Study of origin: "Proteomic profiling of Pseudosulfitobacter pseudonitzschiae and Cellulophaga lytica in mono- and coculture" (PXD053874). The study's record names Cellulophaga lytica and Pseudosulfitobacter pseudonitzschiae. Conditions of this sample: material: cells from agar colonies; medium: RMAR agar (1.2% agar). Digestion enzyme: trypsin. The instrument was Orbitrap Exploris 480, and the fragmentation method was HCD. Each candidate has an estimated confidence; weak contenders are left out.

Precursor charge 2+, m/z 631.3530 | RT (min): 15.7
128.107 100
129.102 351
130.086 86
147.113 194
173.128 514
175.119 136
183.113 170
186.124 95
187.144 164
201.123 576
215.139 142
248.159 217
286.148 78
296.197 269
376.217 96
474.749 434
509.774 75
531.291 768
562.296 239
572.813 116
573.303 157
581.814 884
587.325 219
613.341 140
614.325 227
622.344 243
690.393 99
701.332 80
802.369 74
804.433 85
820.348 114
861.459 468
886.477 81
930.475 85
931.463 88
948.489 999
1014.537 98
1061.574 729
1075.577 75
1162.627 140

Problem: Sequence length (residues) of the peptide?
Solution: The peptide has 11 residues.

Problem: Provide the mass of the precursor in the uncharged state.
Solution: A neutral mass of 1260.691 Da follows from (m/z − 1.00728) × 2.

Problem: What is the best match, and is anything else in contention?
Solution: VTLSGNKWQTK
Match probability: 0.99

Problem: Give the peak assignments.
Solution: {"147.113": "y1", "248.159": "y2", "376.217": "y3", "562.296": "y4", "690.393": "y5", "804.433": "y6", "861.459": "y7", "948.489": "y8", "474.749": "y8²⁺", "1061.574": "y9", "531.291": "y9²⁺", "1162.627": "y10", "581.814": "y10²⁺", "201.123": "b2", "886.477": "b8", "1014.537": "b9", "129.102": "y1-H2O", "130.086": "y1-NH3", "930.475": "y8-H2O", "931.463": "y8-NH3", "572.813": "y10-H2O²⁺", "573.303": "y10-NH3²⁺", "183.113": "b2-H2O", "296.197": "b3-H2O", "173.128": "a2", "622.344": "prec-H2O²⁺", "187.144": "internal-TL-CO", "215.139": "internal-TL"}

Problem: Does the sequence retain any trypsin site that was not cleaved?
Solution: n = 1; after K7.

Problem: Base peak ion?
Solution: m/z 948.489 is y8: the last 8 residues (SGNKWQTK), charge 1+.